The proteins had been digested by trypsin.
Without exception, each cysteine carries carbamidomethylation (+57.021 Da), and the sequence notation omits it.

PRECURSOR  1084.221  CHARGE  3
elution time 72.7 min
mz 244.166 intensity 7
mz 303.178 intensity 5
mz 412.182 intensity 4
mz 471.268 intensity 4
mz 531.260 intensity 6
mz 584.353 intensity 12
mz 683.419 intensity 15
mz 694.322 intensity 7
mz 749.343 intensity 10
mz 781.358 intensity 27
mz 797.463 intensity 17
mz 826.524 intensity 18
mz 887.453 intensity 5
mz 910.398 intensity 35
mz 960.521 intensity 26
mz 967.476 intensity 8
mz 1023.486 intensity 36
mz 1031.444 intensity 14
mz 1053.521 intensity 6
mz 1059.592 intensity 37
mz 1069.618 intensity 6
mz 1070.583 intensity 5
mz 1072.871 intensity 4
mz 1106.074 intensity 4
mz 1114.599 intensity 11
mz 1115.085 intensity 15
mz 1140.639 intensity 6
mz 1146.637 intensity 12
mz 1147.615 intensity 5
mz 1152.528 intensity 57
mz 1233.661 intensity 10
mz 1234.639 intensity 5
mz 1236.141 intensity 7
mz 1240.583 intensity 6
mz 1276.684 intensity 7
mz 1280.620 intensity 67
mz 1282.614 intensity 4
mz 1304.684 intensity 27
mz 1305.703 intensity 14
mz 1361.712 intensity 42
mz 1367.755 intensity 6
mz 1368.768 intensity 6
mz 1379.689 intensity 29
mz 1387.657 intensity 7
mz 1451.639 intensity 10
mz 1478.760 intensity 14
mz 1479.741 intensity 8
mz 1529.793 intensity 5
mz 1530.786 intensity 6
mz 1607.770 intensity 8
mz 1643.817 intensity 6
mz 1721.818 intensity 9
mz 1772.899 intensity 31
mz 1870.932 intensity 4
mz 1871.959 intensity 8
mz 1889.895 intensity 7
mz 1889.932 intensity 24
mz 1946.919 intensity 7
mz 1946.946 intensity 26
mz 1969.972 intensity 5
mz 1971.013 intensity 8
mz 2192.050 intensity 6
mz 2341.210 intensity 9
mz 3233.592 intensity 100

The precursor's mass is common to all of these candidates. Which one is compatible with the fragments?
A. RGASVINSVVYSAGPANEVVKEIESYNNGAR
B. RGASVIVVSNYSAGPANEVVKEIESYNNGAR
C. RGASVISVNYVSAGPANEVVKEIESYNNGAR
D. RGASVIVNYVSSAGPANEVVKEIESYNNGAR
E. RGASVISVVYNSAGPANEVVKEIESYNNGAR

The answer is RGASVIVNYVSSAGPANEVVKEIESYNNGAR, option D. How many b and y ions does each candidate match? 26 for A, 27 for B, 26 for C, 31 for D and 26 for E.

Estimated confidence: firm, 99%
Fragment annotation: 303.18 y3, 531.26 y5, 694.32 y6, 781.36 y7, 910.40 y8, 1023.49 y9, 1152.53 y10, 1280.62 y11, 1379.69 y12, 1478.76 y13, 1721.82 y15, 1889.93 y17, 1946.95 y18, 2192.05 y21, 471.27 b5, 584.35 b6, 683.42 b7, 797.46 b8, 960.52 b9, 1059.59 b10, 1146.64 b11, 1233.66 b12, 1304.68 b13, 1361.71 b14, 1529.79 b16, 1643.82 b17, 1772.90 b18, 1871.96 b19, 1971.01 b20, 1114.60 b22++, 2341.21 b23, 1106.07 b22-NH3++, 412.18 int PANE, 1530.79 b16 M+1